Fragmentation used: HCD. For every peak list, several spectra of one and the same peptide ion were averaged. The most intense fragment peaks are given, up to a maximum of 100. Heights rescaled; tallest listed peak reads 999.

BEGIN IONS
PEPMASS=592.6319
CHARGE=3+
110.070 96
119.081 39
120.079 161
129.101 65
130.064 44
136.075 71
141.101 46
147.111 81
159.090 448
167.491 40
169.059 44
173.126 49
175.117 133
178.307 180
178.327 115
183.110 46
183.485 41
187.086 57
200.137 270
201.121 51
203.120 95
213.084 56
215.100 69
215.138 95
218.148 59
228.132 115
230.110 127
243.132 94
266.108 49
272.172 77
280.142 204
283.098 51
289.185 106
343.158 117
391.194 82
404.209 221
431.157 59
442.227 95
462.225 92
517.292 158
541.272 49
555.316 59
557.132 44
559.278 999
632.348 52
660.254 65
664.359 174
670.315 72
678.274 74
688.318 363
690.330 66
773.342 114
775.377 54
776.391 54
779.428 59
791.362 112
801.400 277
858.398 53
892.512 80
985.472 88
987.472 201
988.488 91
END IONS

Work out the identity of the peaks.
147.111: y1
218.148: y2
289.185: y3
404.209: y4
517.292: y5
664.359: y6
228.132: b2
343.158: b3
442.227: b4
129.101: y1-H2O
201.121: y2-NH3
200.137: a2
120.079: F immonium

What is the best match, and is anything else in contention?
1. NIDVLEGNEQFIN(+0.98)AAK (confidence 99%)

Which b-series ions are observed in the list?
b2, b3 and b4.

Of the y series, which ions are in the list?
y1, y2, y3, y4, y5 and y6.

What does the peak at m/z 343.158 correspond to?
What appears at m/z 343.158 is b3, namely the first 3 residues (NID), charge 1+.